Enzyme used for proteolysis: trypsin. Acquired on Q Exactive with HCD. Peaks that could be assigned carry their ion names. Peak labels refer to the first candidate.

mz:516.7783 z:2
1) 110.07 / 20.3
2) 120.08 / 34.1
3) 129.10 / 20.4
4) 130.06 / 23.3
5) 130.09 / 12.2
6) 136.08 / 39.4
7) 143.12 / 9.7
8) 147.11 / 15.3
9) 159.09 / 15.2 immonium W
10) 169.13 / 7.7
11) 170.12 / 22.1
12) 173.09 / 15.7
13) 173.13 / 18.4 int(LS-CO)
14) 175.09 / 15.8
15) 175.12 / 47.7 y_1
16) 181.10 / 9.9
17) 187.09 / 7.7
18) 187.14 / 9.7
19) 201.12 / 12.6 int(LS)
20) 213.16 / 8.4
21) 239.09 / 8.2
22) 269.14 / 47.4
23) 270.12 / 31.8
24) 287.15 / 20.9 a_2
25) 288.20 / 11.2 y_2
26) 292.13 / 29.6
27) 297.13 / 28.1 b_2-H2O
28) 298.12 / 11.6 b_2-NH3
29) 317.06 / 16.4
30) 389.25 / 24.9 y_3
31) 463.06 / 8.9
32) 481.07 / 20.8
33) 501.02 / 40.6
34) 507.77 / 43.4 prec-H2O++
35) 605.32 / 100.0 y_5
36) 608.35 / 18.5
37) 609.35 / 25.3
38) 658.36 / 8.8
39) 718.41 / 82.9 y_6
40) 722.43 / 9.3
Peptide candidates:
1) QWLSETIR, probability 99%
Modified residues: none
Matched intensity: 44%
Bonds covered: 5 of 7
Observed mass: 1031.542 Da
Stretches of unproven order: Q1-W2, S4-E5